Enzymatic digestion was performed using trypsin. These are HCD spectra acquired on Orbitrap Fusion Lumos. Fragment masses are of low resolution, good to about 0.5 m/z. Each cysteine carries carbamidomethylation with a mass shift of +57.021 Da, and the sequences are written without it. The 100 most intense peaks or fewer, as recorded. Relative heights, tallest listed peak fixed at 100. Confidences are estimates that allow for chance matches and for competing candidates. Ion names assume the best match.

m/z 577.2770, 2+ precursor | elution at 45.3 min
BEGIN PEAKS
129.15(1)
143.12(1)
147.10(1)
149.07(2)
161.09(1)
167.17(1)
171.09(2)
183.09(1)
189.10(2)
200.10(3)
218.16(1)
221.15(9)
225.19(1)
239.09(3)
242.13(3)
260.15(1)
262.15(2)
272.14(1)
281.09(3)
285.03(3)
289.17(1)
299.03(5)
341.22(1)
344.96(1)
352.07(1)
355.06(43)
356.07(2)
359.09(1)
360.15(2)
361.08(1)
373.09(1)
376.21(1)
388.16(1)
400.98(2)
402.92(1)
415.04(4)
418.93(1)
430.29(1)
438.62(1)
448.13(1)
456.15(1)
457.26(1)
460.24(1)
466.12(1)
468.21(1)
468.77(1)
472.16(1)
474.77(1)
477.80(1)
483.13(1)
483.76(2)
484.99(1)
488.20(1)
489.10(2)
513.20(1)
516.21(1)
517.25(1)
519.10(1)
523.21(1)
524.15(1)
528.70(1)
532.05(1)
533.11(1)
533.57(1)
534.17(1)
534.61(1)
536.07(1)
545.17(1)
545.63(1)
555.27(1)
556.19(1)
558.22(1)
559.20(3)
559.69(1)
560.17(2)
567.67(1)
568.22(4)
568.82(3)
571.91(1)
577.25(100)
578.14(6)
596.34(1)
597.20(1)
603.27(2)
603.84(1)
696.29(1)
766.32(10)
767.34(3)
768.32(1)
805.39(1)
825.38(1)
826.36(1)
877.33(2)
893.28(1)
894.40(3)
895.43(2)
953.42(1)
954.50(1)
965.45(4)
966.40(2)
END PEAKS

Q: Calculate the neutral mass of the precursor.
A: 1152.539 Da = 2 × (m/z − 1.00728).

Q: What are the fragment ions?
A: 147.10 is y1, 161.09 is a2, 171.09 is b2-H2O, 189.10 is b2, 200.10 is y2-H2O, 242.13 is b3-H2O, 388.16 is b4, 488.20 is y5, 534.17 is b5-NH3, 568.22 is parent-H2O++, 603.27 is y6, 766.32 is y7, 767.34 is y7 M+1, 877.33 is y8-NH3, 894.40 is y8, 895.43 is y8 M+1, 965.45 is y9, 966.40 is y9 M+1

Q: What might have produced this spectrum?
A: STAQYDQAAAK
Confidence in the match: high
Could also be: none close

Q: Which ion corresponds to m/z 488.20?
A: The signal at m/z 488.20 is annotated y5: the last 5 residues (QAAAK), charge 1+.